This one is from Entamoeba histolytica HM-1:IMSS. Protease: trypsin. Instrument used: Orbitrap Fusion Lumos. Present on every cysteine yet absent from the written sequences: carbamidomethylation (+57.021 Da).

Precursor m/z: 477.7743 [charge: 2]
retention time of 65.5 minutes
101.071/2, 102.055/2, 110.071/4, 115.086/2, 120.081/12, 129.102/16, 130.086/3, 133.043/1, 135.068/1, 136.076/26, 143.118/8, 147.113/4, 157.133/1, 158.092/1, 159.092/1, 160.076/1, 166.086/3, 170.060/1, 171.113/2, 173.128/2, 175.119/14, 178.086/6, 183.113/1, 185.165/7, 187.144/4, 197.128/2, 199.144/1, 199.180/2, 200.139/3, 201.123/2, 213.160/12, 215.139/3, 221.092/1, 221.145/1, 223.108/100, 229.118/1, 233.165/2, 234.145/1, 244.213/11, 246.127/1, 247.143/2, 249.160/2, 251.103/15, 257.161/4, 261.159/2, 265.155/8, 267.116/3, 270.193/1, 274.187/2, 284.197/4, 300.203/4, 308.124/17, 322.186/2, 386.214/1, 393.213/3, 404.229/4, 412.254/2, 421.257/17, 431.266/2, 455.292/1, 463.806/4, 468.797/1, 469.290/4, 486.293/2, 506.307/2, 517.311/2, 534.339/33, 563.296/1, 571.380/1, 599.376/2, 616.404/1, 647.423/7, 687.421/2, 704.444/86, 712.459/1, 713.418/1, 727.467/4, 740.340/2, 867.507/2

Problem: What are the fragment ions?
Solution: 175.119 [y1 +R], 274.187 [y2 +V], 421.257 [y3 +F], 534.339 [y4 +I], 647.423 [y5 +I], 704.444 [y6 +G], 867.507 [y7 +Y], 251.103 [b2 +SY], 308.124 [b3 +G], 158.092 [y1-NH3], 257.161 [y2-NH3], 404.229 [y3-NH3], 517.311 [y4-NH3], 687.421 [y6-NH3], 223.108 [a2], 143.118 [internal GI-CO], 171.113 [internal GI], 221.092 [internal YG], 233.165 [internal IF-CO], 247.143 [internal FV], 261.159 [internal IF], 284.197 [internal GII], 431.266 [internal GIIF], 120.081 [imm(F)], 136.076 [imm(Y)]

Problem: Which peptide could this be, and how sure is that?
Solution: SYGIIFVR
Confidence: confident
Could also be: nothing close

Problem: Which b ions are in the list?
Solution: b2 and b3.

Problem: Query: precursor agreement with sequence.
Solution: Expected m/z 477.7740; deviation +0.6 ppm.